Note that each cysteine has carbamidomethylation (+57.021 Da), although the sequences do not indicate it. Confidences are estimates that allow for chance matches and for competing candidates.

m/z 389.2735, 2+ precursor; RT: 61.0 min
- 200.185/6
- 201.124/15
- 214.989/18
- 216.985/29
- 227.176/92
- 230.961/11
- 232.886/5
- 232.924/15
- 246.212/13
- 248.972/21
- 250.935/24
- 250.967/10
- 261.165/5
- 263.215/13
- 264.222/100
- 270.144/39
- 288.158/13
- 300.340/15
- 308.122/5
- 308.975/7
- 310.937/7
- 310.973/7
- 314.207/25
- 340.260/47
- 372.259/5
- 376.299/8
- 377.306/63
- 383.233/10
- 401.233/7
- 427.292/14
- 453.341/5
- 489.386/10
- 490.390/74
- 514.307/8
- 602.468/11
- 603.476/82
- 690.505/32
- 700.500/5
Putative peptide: SSILIIK(+4)
Reliability: 0.85
Alternatives: SSLIILK(+4) 0.05; SSLIIIK(+4) 0.05
Modifications: a SILAC label on K7
Precursor mass error: +1.9 ppm
Neutral mass: 776.532 Da
Stretches of unproven order: I6-K7
Assignments under the best match:
* 201.124 = int SI
* 227.176 = int IL
* 246.212 = y2-H2O+
* 264.222 = y2+
* 270.144 = b3-H2O+
* 288.158 = b3+
* 314.207 = int SIL
* 340.260 = int ILI
* 377.306 = y3+
* 383.233 = b4-H2O+
* 427.292 = int SILI
* 453.341 = int ILII
* 490.390 = y4+
* 603.476 = y5+
* 690.505 = y6+

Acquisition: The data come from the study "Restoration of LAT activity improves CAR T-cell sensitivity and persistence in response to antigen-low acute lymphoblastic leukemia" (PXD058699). The analysed material came from Homo sapiens. Sample conditions: strain: Jurkat (CD22BBz CAR clone) co-incubated with NALM6; material: cells; time: 15 min co-incubation; extract: phosphopeptides (TiO2 and Fe-NTA enrichment); fraction: high pH fraction 6. The protein sample was treated with trypsin for digestion. MS2 spectra: HCD, acquired on Q Exactive HF-X.